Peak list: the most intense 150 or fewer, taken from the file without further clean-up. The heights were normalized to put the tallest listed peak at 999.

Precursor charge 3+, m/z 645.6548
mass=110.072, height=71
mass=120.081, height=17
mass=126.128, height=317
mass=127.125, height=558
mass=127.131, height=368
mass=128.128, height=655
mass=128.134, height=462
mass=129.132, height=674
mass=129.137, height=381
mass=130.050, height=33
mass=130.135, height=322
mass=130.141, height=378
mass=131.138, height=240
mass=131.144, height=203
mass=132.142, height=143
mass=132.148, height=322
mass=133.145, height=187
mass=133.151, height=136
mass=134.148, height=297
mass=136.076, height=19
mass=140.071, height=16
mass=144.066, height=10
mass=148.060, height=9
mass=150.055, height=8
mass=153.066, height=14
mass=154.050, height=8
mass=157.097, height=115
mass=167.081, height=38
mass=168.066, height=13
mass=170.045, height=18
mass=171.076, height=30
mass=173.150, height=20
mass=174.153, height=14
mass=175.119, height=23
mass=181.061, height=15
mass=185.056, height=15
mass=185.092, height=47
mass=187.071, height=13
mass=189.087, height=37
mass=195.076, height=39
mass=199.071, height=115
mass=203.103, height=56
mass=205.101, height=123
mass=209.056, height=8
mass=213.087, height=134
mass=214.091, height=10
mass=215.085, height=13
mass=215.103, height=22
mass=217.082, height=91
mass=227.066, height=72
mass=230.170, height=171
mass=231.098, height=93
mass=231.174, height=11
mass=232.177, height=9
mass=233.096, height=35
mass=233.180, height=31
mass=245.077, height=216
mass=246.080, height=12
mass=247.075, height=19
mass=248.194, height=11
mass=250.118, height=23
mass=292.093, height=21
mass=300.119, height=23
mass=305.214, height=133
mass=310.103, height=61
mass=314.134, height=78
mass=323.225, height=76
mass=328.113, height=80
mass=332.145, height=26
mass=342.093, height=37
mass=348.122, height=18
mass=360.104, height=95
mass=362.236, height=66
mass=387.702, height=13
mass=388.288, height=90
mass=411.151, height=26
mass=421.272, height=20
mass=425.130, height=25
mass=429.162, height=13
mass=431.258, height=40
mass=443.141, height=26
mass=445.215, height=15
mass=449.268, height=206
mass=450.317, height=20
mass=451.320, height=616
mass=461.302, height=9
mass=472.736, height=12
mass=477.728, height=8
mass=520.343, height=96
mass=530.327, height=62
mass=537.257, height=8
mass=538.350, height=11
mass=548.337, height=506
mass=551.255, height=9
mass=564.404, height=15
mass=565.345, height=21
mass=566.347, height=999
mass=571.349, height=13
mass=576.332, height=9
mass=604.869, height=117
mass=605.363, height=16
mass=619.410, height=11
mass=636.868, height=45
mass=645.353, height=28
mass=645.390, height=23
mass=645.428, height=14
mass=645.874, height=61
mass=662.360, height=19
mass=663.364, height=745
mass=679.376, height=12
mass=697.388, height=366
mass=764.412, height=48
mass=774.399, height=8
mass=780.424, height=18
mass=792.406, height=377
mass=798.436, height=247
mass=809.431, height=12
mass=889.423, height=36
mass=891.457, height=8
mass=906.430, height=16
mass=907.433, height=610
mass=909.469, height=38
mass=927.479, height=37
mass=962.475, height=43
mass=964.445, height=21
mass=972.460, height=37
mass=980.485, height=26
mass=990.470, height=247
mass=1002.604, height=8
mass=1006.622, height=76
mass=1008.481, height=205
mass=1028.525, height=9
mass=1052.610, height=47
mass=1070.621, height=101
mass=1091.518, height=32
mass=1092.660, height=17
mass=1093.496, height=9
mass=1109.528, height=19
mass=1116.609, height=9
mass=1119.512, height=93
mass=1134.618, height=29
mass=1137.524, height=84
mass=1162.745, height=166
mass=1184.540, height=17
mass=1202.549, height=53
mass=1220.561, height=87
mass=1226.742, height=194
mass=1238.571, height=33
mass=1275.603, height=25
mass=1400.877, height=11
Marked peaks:
* 451.320 = y1 +K(+304.21)
* 566.347 = y2 +D
* 697.388 = y3 +M
* 798.436 = y4 +T
* 927.479 = y5 +E
* 1028.525 = y6 +T
* 362.236 = b1 +(+304.21)-G
* 449.268 = b2 +S
* 548.337 = b3 +V
* 663.364 = b4 +D
* 792.406 = b5 +E
* 907.433 = b6 +D
* 1008.481 = b7 +T
* 1137.524 = b8 +E
* 1238.571 = b9 +T
* 679.376 = y3-H2O
* 780.424 = y4-H2O
* 909.469 = y5-H2O
* 431.258 = b2-H2O
* 530.327 = b3-H2O
* 774.399 = b5-H2O
* 889.423 = b6-H2O
* 990.470 = b7-H2O
* 1119.512 = b8-H2O
* 1220.561 = b9-H2O
* 421.272 = a2
* 520.343 = a3
* 764.412 = a5
* 980.485 = a7
* 1109.528 = a8
* 189.087 = internal DT-CO
* 199.071 = internal DT-H2O
* 203.103 = internal TE-CO
* 205.101 = internal TM-CO
* 213.087 = internal TE-H2O
* 215.085 = internal TM-H2O
* 215.103 = internal VD
* 217.082 = internal DT
* 227.066 = internal DE-H2O
* 231.098 = internal TE
* 233.096 = internal TM
* 245.077 = internal DE
* 247.075 = internal MD
* 314.134 = internal TET-H2O
* 332.145 = internal TET
* 342.093 = internal DED-H2O
* 348.122 = internal TMD
* 360.104 = internal DED
* 305.214 = cleaved tag
* 126.128 = tag reporter
* 127.125 = tag reporter
* 127.131 = tag reporter
* 128.128 = tag reporter
* 128.134 = tag reporter
* 129.132 = tag reporter
* 129.137 = tag reporter
* 130.135 = tag reporter
* 130.141 = tag reporter
* 131.138 = tag reporter
* 131.144 = tag reporter
* 132.142 = tag reporter
* 132.148 = tag reporter
* 133.145 = tag reporter
* 133.151 = tag reporter
* 134.148 = tag reporter
* 214.091 = internal TE-H2O 13C
* 246.080 = internal DE 13C
Proposed peptide: (+304.21)-GSVDEDTETMDK(+304.21), 0.99
Modified residues: a TMTpro tag on the N-terminus and a TMTpro tag on K12
Chemical formula: C67[13C]14H133N15[15N]4O32S
Theoretical neutral mass: 1933.9436 Da
Mass error: -0.5 ppm
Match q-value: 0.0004
Measured neutral mass: 1933.943 Da
Order not shown by the fragments: none

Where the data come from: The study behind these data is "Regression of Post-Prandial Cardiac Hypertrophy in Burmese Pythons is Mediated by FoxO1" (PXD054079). The sample material stems from Python bivittatus. Sample details: material: heart ventricle tissue; mixed: pooled feeding timepoints (TMT multiplex). The digestion used trypsin. The instrument used was Q Exactive HF-X. Fragment m/z values are singly charged equivalents where a charge could be assigned, and as recorded otherwise.